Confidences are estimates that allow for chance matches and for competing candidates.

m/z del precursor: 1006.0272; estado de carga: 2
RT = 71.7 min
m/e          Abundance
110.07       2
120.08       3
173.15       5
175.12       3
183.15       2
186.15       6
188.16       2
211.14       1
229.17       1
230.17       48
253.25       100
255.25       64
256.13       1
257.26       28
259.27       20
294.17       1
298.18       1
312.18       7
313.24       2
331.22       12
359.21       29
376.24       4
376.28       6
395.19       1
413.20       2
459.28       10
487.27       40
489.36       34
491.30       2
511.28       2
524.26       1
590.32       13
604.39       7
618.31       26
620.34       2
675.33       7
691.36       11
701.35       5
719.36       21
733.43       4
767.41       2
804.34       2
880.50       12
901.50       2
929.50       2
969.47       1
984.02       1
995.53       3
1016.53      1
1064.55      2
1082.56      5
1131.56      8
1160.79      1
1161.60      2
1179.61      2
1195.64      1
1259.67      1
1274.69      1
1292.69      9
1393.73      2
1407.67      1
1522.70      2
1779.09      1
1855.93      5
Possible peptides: {"[TMT6plex]-EQMTPLSDFEDK[TMT6plex]I": "50%", "[TMT6plex]-EQMTPLSDFEDK[TMT6plex]L": "50%"}
Mass alone cannot separate the I and L versions.
Matched peaks under the best match:
Imm-F: 120.08
internal PL-CO: 183.15
internal PL: 211.14
tag ion: 230.17
internal PLS: 298.18
a1: 331.22
b1: 359.21
internal PLSD: 413.20
a2: 459.28
b2: 487.27
y2: 489.36
a3: 590.32
y3: 604.39
b3: 618.31
a4: 691.36
b4-H2O: 701.35
b4: 719.36
y4: 733.43
y5: 880.50
a6: 901.50
b6: 929.50
y6: 995.53
b7: 1016.53
y7-H2O: 1064.55
y7: 1082.56
b8: 1131.56
y8: 1195.64
y9-H2O: 1274.69
y9: 1292.69
y10: 1393.73
b10: 1407.67
b11: 1522.70

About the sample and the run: Origin (species): Lathyrus oleraceus subsp. oleraceus. The sample: material: seed protein isolate. Digest: trypsin. The instrument was Q Exactive.